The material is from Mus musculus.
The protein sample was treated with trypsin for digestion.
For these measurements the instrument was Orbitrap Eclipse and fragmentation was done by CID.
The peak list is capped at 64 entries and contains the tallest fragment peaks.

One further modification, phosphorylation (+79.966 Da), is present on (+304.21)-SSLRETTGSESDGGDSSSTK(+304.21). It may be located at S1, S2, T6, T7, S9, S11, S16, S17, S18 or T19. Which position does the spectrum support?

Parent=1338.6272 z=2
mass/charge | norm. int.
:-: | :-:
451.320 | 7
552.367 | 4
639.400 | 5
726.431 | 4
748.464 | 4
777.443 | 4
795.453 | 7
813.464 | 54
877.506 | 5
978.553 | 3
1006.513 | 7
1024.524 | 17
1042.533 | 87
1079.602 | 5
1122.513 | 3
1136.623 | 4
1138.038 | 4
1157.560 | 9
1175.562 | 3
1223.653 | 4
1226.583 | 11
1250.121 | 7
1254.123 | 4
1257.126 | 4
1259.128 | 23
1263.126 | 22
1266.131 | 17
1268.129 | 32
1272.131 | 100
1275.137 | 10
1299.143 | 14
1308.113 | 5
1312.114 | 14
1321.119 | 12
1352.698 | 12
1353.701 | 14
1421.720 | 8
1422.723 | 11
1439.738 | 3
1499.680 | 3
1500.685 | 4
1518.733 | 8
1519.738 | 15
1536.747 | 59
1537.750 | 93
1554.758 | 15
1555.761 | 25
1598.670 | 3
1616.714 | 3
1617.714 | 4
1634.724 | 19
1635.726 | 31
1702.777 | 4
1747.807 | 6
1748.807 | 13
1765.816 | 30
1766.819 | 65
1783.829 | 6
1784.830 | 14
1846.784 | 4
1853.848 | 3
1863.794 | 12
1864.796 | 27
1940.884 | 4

Result: site S11, (+304.21)-SSLRETTGSES(+79.97)DGGDSSSTK(+304.21). b9 at 1223.653 and b10 at 1352.698 will fit S11 but will not fit S9. When tested against b7 at 1079.602, b8 at 1136.623 and b10 at 1352.698, the placement at S11 holds and the placement at T7 does not. Compatible with b7 at 1079.602, b8 at 1136.623 and b10 at 1352.698: S11. Not compatible: T6.

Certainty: near certain, 99%
Peak identities: 451.320 is y1; 552.367 is y2; 639.400 is y3; 726.431 is y4; 748.464 is b4; 795.453 is y5-18; 813.464 is y5; 877.506 is b5; 978.553 is b6; 1024.524 is y8-18; 1042.533 is y8; 1079.602 is b7; 1136.623 is b8; 1157.560 is y9; 1223.653 is b9; 1226.583 is y10-98; 1352.698 is b10; 1353.701 is b10 M+1; 1421.720 is b11-98; 1422.723 is b11-98 M+1; 1499.680 is y13-98; 1500.685 is y13-98 M+1; 1536.747 is b12-98; 1537.750 is b12-98 M+1; 1616.714 is b12-18; 1617.714 is b12-18 M+1; 1634.724 is b12; 1635.726 is b12 M+1; 1765.816 is b15-98; 1863.794 is b15